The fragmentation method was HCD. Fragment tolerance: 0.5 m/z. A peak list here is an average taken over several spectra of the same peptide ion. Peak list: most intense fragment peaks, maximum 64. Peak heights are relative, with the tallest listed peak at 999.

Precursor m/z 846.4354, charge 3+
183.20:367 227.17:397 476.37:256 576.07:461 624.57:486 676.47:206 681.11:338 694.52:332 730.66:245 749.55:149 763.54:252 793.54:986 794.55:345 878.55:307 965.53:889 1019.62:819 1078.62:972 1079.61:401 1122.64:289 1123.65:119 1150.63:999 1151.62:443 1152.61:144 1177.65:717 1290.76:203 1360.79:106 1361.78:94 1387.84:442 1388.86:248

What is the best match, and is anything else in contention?
GHRIETVPEMPLVISDSAESIEK
Conf.: secure, 99%
Not ruled out: none close

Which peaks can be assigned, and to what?
b10 1150.63 | b7 793.54 | y10 1078.62 | y9 965.53 | b9 1019.62 | y11 1177.65 | b11²⁺ 624.57 | b10²⁺ 576.07 | b10 13C 1151.62 | y13 1387.84 | y10 13C 1079.61 | b7 13C 794.55 | b12²⁺ 681.11 | y13²⁺ or b6 694.52 | y8 878.55 | a10 or b21-H2O²⁺ 1122.64 | y4 476.37 | y7 763.54 | y13 13C 1388.86 | b13²⁺ 730.66 | y6 676.47 | y12 1290.76 | b12 1360.79 | b12 13C 1361.78

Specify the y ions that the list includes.
y4, y6, y7, y8, y9, y10, y11, y12 and y13.

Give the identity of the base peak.
mz=1150.63; ion=b10; description=the first 10 residues (GHRIETVPEM), charge 1+

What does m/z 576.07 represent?
Ion: b10²⁺. m/z: 576.07. Corresponds to the first 10 residues (GHRIETVPEM), charge 2+.